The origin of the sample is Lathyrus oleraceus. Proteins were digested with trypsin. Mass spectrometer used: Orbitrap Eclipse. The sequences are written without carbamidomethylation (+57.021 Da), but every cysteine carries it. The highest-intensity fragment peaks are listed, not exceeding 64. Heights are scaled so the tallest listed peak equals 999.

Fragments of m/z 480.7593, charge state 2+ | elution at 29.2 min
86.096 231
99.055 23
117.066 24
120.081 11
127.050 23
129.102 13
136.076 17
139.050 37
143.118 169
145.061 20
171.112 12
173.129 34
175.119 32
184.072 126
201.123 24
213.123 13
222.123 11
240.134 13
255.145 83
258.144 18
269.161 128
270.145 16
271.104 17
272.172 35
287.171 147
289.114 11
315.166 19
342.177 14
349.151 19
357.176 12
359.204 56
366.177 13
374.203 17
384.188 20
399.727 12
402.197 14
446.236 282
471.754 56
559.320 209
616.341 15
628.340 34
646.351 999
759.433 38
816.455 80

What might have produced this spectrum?
GSGISLSSPR
Confidence in the match: firm
Alternatives: none found

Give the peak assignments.
175.119 y1, 272.172 y2, 359.204 y3, 446.236 y4, 559.320 y5, 646.351 y6, 759.433 y7, 816.455 y8, 145.061 b2, 315.166 b4, 402.197 b5, 255.145 y2-NH3, 342.177 y3-NH3, 628.340 y6-H2O, 399.727 y8-H2O(2+), 127.050 b2-H2O, 184.072 b3-H2O, 384.188 b5-H2O, 117.066 a2, 287.171 a4, 374.203 a5, 471.754 p-H2O(2+), 143.118 int. GI-CO, 171.112 int. GI, 173.129 int. IS-CO, 201.123 int. IS, 240.134 int. SGI-H2O, 258.144 int. SGI, 86.096 imm(L/I)

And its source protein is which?
CGL160/ATPI domain-containing protein (KIW84_074385, A0A9D4VS79, Pisum sativum), residues 253 to 262.

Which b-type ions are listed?
b2, b4 and b5.